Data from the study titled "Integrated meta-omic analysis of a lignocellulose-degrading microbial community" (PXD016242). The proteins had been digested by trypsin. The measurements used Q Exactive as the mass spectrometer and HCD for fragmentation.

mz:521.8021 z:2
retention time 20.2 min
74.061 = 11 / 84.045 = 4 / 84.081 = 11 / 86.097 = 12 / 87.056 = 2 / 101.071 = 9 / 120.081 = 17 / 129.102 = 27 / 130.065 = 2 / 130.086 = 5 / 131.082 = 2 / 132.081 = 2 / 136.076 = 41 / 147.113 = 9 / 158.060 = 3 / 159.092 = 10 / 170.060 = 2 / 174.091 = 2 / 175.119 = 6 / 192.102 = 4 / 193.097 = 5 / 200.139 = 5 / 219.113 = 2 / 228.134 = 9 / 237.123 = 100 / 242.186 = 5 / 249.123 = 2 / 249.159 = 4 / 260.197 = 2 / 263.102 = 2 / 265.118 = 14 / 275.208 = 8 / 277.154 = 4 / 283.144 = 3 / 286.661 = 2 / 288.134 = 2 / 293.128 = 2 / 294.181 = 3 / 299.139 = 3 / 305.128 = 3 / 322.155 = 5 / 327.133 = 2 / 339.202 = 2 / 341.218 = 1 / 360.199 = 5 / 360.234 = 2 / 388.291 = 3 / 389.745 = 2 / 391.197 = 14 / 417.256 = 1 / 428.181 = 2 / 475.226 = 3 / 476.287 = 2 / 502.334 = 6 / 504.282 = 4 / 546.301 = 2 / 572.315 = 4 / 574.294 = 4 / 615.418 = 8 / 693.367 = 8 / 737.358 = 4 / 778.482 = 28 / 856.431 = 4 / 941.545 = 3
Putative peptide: TYYLNLKK 0.99
Molecular formula: C50H79N11O13
Theoretical neutral mass: 1041.5859 Da
Matched intensity: 72%
Assigned peaks:
147.113	y1
275.208	y2
388.291	y3
502.334	y4
615.418	y5
778.482	y6
389.745	y6^2
941.545	y7
265.118	b2
428.181	b3
129.102	y1-H2O
130.086	y1-NH3
74.061	a1
237.123	a2
200.139	int. LN-CO
228.134	int. LN
242.186	int. LK
249.159	int. YL-CO
277.154	int. YL
299.139	int. YY-CO
327.133	int. YY
341.218	int. LNL
391.197	int. YLN
504.282	int. YLNL
84.081	imm K-NH3
86.097	imm L/I
87.056	imm N
136.076	imm Y